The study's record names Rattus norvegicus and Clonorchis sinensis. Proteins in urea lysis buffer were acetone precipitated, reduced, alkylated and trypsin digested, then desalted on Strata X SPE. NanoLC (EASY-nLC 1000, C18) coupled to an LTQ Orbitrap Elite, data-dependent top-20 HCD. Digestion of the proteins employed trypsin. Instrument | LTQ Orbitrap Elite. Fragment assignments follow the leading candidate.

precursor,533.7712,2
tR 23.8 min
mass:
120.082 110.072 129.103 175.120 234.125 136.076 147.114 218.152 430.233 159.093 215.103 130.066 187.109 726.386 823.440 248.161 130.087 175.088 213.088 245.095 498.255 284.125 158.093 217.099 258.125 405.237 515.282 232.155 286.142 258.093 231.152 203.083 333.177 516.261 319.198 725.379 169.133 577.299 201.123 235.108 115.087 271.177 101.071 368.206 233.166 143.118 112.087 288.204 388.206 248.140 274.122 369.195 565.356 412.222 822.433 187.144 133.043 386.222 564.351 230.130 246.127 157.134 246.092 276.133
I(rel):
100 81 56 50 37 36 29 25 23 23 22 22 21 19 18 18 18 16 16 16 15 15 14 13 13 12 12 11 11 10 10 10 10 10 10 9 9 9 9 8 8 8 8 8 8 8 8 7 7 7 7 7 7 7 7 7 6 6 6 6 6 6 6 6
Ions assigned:
y1 147.114
y2 218.152
y3 333.177
y4 430.233
y5 577.299
y1-H2O 129.103
y1-NH3 130.087
y2-NH3 201.123
y4-H2O 412.222
b2-NH3 245.095
a2 234.125
int. PDA 284.125
Imm-F 120.082
Proposed sequence: NFIDFPDAK, 0.99
Mods: none
Elemental formula: C50H71N11O15
Calculated monoisotopic mass: 1065.5131 Da
Error: +13.8 ppm